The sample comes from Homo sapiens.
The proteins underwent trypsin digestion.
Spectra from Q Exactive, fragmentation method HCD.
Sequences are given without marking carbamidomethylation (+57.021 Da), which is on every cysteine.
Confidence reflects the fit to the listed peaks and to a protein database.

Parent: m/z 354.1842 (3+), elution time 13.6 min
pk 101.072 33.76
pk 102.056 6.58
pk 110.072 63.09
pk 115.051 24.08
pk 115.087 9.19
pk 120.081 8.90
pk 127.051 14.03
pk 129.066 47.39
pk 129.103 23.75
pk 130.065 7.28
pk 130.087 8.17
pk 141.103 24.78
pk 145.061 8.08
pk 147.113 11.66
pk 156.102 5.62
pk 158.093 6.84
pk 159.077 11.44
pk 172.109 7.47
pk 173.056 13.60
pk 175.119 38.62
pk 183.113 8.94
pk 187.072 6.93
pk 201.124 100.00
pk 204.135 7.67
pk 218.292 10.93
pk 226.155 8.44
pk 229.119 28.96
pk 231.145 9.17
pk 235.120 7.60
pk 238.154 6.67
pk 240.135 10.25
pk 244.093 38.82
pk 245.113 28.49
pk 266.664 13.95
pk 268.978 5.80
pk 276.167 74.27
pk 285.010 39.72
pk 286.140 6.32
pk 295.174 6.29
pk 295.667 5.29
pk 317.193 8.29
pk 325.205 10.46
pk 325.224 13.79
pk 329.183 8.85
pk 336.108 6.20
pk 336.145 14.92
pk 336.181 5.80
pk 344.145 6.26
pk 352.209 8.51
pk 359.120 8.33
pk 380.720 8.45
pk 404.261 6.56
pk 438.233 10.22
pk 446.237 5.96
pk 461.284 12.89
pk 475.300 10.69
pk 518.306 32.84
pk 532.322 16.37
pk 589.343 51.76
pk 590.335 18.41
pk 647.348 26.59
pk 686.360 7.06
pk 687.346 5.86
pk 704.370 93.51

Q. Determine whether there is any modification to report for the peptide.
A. Yes, it carries a diglycine remnant of ubiquitin on K7.

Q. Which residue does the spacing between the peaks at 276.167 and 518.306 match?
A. For a gap of 242.139, the match is lysine (K) with a diglycine remnant of ubiquitin, with residue mass 242.138.

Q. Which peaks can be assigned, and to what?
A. y1 +R = 175.119, y2 +T = 276.167, y3 +K[+114.0429] = 518.306, y4 +A = 589.343, y4^2 = 295.174, y5 +D = 704.370, b2 +AG = 129.066, b3 +D = 244.093, y1-NH3 = 158.093, y5-H2O = 686.360, y5-NH3 = 687.346, a2 = 101.072, internal-GDI = 286.140, internal-DID = 344.145

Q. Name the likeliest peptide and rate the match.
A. AGDIDAK[+114.0429]TR
Probability correct: 99%

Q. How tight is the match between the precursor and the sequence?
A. Calculated m/z: 354.1842; error: -0.1 ppm.

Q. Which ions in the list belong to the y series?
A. y1, y2, y3, y4 and y5.

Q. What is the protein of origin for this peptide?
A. Neurochondrin (NCDN, Q9UBB6), residues 65 to 73.

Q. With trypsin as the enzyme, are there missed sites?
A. None.